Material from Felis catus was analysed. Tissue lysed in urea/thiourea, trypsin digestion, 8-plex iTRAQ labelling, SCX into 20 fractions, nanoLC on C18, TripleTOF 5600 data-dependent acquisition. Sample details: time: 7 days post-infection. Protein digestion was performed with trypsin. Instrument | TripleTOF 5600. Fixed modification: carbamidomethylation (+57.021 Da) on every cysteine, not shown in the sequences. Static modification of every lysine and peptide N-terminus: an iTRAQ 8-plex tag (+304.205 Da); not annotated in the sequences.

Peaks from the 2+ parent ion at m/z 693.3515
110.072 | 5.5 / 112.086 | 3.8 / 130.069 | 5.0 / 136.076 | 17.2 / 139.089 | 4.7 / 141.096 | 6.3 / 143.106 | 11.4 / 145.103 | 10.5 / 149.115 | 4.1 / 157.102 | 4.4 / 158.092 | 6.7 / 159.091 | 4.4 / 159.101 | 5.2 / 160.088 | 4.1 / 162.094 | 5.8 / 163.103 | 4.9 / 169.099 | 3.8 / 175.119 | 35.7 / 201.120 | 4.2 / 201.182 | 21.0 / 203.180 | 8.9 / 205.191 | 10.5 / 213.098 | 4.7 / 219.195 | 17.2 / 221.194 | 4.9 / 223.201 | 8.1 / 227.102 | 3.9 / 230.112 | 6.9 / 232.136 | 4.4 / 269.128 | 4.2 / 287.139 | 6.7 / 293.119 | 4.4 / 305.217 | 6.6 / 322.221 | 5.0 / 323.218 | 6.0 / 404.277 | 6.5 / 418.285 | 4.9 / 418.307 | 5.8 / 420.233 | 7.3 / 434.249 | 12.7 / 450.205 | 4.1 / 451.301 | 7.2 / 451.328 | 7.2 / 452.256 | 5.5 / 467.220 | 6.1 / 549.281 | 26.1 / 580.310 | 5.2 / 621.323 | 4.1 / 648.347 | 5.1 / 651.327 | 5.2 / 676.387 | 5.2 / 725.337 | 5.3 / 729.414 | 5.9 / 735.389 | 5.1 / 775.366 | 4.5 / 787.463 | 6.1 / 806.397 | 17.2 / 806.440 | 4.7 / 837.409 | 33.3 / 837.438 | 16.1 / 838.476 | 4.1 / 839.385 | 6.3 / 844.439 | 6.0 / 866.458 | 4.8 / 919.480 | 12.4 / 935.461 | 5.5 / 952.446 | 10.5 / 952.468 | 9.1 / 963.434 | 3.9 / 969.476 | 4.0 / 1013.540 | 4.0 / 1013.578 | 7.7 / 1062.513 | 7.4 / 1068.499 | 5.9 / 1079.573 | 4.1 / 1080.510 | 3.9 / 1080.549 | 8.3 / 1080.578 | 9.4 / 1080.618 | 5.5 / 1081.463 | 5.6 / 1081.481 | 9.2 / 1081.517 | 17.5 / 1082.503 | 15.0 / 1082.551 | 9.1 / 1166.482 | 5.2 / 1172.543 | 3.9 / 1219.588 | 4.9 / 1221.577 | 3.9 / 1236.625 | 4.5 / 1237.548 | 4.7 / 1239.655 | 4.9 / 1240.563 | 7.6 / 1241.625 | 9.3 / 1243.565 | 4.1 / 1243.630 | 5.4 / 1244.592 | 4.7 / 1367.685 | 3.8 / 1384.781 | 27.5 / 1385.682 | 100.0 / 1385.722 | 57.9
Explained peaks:
175.119  y1 +R
467.220  y3 +YE
580.310  y4 +L
837.438  y6 +WA
952.446  y7 +D
434.249  b1 +E
549.281  b2 +D
806.397  b4 +WA
919.480  b5 +L
1082.551  b6 +Y
158.092  y1-NH3
287.139  y2-NH3
450.205  y3-NH3
112.086  imm(R-NH3)
136.076  imm(Y)
159.091  imm(W)
Rank 1: EDWALYER
Conf.: confident
Formula: C56[13C]7H92N15[15N]O19; Calculated mass: 1384.6930 Da; Mass error: -3.3 ppm; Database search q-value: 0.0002